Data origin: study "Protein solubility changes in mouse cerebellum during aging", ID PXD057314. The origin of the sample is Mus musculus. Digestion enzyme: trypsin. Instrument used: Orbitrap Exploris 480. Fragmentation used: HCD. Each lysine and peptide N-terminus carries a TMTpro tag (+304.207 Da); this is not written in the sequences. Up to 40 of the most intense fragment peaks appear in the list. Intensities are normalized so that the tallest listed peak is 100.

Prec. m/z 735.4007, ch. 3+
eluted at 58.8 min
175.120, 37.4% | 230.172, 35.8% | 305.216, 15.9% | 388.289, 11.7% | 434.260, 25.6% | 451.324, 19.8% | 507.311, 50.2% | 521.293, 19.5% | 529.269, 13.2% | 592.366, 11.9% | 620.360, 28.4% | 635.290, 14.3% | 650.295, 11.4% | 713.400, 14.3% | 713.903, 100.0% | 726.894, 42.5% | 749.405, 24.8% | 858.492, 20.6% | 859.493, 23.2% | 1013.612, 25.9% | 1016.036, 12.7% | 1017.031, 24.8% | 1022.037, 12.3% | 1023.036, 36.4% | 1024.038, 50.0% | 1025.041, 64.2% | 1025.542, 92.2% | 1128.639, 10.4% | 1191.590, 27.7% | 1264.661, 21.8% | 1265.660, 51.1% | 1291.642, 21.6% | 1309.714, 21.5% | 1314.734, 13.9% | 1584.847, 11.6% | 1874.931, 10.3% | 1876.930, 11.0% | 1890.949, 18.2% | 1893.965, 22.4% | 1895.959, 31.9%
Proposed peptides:
  ESVEQQADSFKATR	secure
PTMs: only the fixed ones
Cleavages seen: 7 of 13
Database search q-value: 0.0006
Taxon: Mus musculus
Observed mass: 2203.180 Da
Order taken from the database: Q5-A7, S9-T13
Peaks accounted for:
175.120, 37.4% <y1> | 230.172, 35.8% <n/a> | 305.216, 15.9% <tag ion> | 388.289, 11.7% <n/a> | 434.260, 25.6% <b1> | 451.324, 19.8% <n/a> | 507.311, 50.2% <y6(2+)> | 521.293, 19.5% <b2> | 529.269, 13.2% <n/a> | 592.366, 11.9% <a3> | 620.360, 28.4% <b3> | 635.290, 14.3% <n/a> | 650.295, 11.4% <n/a> | 713.400, 14.3% <n/a> | 713.903, 100.0% <n/a> | 726.894, 42.5% <n/a> | 749.405, 24.8% <b4> | 858.492, 20.6% <n/a> | 859.493, 23.2% <n/a> | 1013.612, 25.9% <y6> | 1016.036, 12.7% <n/a> | 1017.031, 24.8% <n/a> | 1022.037, 12.3% <n/a> | 1023.036, 36.4% <n/a> | 1024.038, 50.0% <n/a> | 1025.041, 64.2% <n/a> | 1025.542, 92.2% <n/a> | 1128.639, 10.4% <y7> | 1191.590, 27.7% <b8> | 1264.661, 21.8% <n/a> | 1265.660, 51.1% <n/a> | 1291.642, 21.6% <n/a> | 1309.714, 21.5% <n/a> | 1314.734, 13.9% <n/a> | 1584.847, 11.6% <y11> | 1874.931, 10.3% <n/a> | 1876.930, 11.0% <n/a> | 1890.949, 18.2% <n/a> | 1893.965, 22.4% <n/a> | 1895.959, 31.9% <n/a>